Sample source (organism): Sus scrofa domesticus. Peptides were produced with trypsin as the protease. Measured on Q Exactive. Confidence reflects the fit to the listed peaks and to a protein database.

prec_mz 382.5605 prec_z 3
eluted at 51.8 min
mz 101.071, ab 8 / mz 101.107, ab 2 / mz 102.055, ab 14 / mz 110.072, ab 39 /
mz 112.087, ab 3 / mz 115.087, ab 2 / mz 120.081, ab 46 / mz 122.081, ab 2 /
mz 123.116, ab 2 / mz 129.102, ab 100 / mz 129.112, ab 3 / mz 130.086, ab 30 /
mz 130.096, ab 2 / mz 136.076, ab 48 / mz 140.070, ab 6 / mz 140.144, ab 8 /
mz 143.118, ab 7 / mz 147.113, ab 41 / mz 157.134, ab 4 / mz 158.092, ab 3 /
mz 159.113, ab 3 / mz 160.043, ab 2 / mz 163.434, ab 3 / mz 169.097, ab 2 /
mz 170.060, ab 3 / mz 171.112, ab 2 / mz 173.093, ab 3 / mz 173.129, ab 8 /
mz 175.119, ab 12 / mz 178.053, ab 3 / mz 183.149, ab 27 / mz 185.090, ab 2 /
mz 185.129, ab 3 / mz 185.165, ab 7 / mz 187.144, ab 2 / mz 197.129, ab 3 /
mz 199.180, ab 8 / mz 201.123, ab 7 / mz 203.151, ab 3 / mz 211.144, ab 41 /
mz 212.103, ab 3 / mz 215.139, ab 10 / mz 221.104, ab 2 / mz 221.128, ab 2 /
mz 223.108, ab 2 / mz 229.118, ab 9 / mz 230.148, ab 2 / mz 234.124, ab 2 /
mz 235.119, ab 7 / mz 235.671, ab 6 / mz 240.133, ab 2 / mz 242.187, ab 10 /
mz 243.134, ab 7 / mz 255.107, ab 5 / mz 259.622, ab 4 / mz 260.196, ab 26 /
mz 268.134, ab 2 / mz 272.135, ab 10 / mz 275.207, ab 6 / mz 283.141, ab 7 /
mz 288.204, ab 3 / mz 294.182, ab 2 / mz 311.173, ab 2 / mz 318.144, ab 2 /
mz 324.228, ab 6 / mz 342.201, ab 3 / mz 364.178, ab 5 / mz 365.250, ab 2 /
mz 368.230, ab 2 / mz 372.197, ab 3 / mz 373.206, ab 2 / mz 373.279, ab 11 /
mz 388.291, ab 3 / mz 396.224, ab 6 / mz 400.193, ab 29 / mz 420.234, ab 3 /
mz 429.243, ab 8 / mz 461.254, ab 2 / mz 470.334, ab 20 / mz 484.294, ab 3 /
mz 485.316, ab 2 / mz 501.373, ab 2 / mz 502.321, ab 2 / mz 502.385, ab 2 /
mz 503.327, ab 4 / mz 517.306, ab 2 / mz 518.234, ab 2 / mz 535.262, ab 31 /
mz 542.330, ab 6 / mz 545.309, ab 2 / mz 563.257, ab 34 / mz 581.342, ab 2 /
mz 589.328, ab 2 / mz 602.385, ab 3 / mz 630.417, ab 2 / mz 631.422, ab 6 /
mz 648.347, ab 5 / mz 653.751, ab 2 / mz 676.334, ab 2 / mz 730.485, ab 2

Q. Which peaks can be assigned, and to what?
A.
  147.113 y1
  260.196 y2
  373.279 y3
  187.144 y3²⁺
  470.334 y4
  235.671 y4²⁺
  272.135 b2
  400.193 b3
  563.257 b4
  676.334 b5
  129.102 y1-H2O
  130.086 y1-NH3
  242.187 y2-H2O
  255.107 b2-NH3
  372.197 a3
  535.262 a4
  648.347 a5
  324.228 internal LPL
  101.071 Q immonium
  101.107 K immonium
  112.087 R-NH3 immonium
  129.112 R immonium
  136.076 Y immonium

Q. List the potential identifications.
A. DRQYLPLIK
How sure: 0.99

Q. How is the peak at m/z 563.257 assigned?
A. The ion b4 gives the peak at m/z 563.257; it corresponds to the first 4 residues (DRQY), charge 1+.

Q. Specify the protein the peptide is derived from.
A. Fibrinogen alpha chain (A0A8D1JIP8), residues 218 to 226 (not unique: other genes encoding it, 16).

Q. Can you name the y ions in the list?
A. y1, y2, y3 and y4.

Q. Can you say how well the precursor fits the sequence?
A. Theory gives m/z 382.5608; the error is then -0.7 ppm.